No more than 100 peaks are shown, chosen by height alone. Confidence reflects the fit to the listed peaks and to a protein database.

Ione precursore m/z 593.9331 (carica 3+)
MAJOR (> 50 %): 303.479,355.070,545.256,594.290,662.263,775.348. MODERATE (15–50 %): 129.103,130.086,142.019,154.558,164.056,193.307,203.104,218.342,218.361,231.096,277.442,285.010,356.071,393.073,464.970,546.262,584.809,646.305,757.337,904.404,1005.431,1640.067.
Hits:
- SKSDEDITEETPADDK | fairly confident, 90%
PTMs: none
Formula: C71H114N18O35
Monoisotopic mass: 1778.7694 Da
Backbone bonds with an ion: 5 of 15
Observed mass: 1778.777 Da
Order not shown by the fragments: S1-D6, T8-E9, P12-K16
Fragment matches:
545.256	y5
775.348	b7
662.263	b6
1005.431	b9
129.103	y1-H2O
546.262	y5 iso1
757.337	b7-H2O
646.305	y6
231.096	internal TE
203.104	internal TE-CO
130.086	y1-NH3

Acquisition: The sample was sourced from Drosophila melanogaster. Conditions of this sample: material: cultured cells; medium: Schneider's Drosophila medium; time: 48 h. Proteolysis: trypsin. Fragmentation: HCD; instrument: Q Exactive HF.